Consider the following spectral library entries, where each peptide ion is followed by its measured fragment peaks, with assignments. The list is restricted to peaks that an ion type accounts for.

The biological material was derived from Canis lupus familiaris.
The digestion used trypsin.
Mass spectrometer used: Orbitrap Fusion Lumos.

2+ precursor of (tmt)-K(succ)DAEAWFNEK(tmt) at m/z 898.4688
230.170  1000 = whole tag
573.308  544 = b2
376.276  495 = y1
844.426  452 = b5
773.387  435 = b4
766.430  367 = y4
619.361  324 = y3
458.282  301 = b1
468.246  275 = y5-NH3++
952.507  212 = y5
1030.507  204 = b6
430.286  158 = a1
745.389  150 = a4
1023.550  142 = y6
644.343  138 = b3
1338.646  135 = y9
1223.636  121 = y8
505.319  120 = y2
358.264  117 = y1-H2O
1002.506  111 = a6
889.461  107 = p-H2O++
159.092  76 = imm W
Estimated probability: 90%